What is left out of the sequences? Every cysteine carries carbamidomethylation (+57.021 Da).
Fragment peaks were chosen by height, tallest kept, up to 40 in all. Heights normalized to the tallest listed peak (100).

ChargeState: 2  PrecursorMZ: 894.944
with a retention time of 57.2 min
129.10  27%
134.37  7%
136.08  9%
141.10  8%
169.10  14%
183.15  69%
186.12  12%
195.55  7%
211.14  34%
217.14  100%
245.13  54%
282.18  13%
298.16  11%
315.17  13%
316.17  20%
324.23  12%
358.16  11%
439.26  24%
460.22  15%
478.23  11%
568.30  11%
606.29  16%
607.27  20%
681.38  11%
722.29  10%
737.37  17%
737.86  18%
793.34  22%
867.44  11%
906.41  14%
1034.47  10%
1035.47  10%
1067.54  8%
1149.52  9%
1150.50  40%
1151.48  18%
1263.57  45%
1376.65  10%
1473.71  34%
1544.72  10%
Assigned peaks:
y1-18: 129.10
imm Y: 136.08
internal-AP-28: 141.10
internal-AP: 169.10
internal-PI-28: 183.15
y2-18: 186.12
internal-PI: 211.14
a2: 217.14
b2: 245.13
internal-IAP: 282.18
b3-18: 298.16
y3: 315.17
b3: 316.17
internal-PIL: 324.23
internal-LDE: 358.16
internal-PILD: 439.26
y4-18: 460.22
y4: 478.23
internal-PILDE: 568.30
y5: 607.27
internal-PILDEI: 681.38
y6: 722.29
y13^2: 737.37
y13^2 13C: 737.86
y7: 793.34
y8: 906.41
y9: 1035.47
y10: 1150.50
y11: 1263.57
y12: 1376.65
y13: 1473.71
y14: 1544.72
Sequence: MIAPILDEIADEYQ(-17.03)GK (confidence 0.75); or something unlisted (confidence 0.25)

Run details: Species in the dataset: Escherichia coli and Saccharomyces cerevisiae. Enzyme used for proteolysis: trypsin. Measured on Orbitrap Exploris 480 (HCD).